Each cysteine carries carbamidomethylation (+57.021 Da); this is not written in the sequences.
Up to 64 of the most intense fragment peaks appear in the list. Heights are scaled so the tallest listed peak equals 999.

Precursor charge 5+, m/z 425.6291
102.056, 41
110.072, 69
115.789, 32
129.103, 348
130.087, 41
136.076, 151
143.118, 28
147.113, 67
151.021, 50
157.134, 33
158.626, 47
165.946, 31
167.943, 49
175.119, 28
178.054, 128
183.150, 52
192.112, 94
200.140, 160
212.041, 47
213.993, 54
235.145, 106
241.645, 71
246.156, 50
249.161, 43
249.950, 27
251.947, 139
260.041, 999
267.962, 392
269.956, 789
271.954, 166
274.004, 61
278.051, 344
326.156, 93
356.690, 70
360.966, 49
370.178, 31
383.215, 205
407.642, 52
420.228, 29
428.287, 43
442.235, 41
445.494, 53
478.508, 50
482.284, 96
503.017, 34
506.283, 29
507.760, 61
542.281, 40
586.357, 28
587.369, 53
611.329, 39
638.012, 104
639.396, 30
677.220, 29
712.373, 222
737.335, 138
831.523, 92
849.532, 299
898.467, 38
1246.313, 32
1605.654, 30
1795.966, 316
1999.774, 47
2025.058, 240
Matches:
  VNDLRGESKNISVTEVHAR - very strong, 99%
PTMs: none
Elemental formula: C88H150N30O31
Calculated monoisotopic mass: 2123.1083 Da
Error: +0.4 ppm
Protein: Chaperone SurA (surA, P0ABZ8)
Location: 270-288
Observed mass: 2123.109 Da
Peak labels:
m/z 175.119: y1
m/z 246.156: y2
m/z 383.215: y3
m/z 192.112: y3^2+
m/z 482.284: y4
m/z 241.645: y4^2+
m/z 611.329: y5
m/z 712.373: y6
m/z 356.690: y6^2+
m/z 898.467: y8
m/z 506.283: y9^2+
m/z 1795.966: y16
m/z 2025.058: y18
m/z 442.235: b4
m/z 102.056: Imm-E
m/z 110.072: Imm-H

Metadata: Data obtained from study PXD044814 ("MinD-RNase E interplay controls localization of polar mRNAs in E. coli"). The material is from Escherichia coli. The sample: strain: chi1488 (minicell-producing); material: minicells (cell poles); extract: anti-GFP pull-down of MS2-GFP-bound RNA, on-bead tryptic digest. Protease: trypsin. The instrument used was Q Exactive Plus. Processing: isotope clusters collapsed and converted to charge 1; other peaks left as measured.